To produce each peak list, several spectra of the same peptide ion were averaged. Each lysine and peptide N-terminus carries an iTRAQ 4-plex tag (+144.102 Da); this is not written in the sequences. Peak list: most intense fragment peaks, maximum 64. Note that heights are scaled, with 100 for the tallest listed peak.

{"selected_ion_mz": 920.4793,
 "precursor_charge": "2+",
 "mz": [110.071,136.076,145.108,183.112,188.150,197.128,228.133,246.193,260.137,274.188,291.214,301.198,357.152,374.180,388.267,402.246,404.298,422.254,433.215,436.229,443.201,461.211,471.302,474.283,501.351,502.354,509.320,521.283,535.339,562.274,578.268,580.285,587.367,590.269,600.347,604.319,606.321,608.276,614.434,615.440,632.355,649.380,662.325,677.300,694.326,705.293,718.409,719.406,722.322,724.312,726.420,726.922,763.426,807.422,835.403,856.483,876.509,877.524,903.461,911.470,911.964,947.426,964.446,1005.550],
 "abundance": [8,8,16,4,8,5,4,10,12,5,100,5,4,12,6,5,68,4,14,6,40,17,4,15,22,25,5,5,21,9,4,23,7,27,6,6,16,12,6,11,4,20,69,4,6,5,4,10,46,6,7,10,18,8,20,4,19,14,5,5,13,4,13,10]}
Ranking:
  DNSFNLELNNMIK	near certain, 99%
Mods: only the fixed ones
Calculated monoisotopic mass: 1838.9440 Da
Intensity explained: 64%
Bond coverage: 12 of 12
Assignments: y1 291.214, y2 404.298, b5 722.322, b3-18 443.201, b4-18 590.269, a4 580.285, y3 535.339, y4 649.380, b6 835.403, y6 876.509, y5 763.426, b3 461.211, tag ion 145.108, a3 433.215, y6 iso1 877.524, p-17^2 911.964, b7 964.446, b1 260.137, b4 608.276, b2 374.180, y7 1005.550, a6 807.422, a5 694.326, b5-17 705.293, y1-17 274.188, p-18^2 911.470, b7-17 947.426, b2-17 357.152, int NL 228.133, y4-17 632.355

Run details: Sample: Plasmodium falciparum. Fragmentation mode: HCD.